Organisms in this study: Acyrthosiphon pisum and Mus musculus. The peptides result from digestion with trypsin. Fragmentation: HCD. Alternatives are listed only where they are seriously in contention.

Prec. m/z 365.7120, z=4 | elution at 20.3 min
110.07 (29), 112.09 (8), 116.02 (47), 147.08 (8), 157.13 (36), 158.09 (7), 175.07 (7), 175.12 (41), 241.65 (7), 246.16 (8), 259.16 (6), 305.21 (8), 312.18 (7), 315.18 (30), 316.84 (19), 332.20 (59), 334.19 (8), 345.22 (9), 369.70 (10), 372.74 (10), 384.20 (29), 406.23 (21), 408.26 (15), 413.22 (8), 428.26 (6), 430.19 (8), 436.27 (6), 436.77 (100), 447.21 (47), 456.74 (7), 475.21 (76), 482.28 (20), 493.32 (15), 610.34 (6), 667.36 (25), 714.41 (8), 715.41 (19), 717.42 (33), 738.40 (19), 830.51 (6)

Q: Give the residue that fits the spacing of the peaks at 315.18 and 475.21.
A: The spacing of 160.03 matches cysteine (C) with carbamidomethylation, whose residue mass is 160.03.

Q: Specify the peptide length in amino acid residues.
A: The peptide is 10 residues long.

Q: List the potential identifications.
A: RTGC[Carbamidomethyl]IGAK[TMTpro]HR
ID confidence: confident

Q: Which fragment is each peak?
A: Imm-H at 110.07; Imm-R-NH3 at 112.09; b3++ at 158.09; y1 at 175.12; tag ion at 305.21; y2 at 312.18; b3 at 315.18; y3++ at 372.74; y4++ at 408.26; y5-NH3++ at 428.26; y5++ at 436.77; a4 at 447.21; b4 at 475.21; y6++ at 493.32

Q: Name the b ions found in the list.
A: b3 and b4.

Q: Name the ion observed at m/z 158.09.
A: The identity of the m/z 158.09 peak is b3++: the first 3 residues (RTG), charge 2+.

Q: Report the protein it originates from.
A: Large ribosomal subunit protein uL5 (Rpl11, Q9CXW4, Mus musculus), residues 147 to 156.

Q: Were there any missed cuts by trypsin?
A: 2 found, after R1 and K8.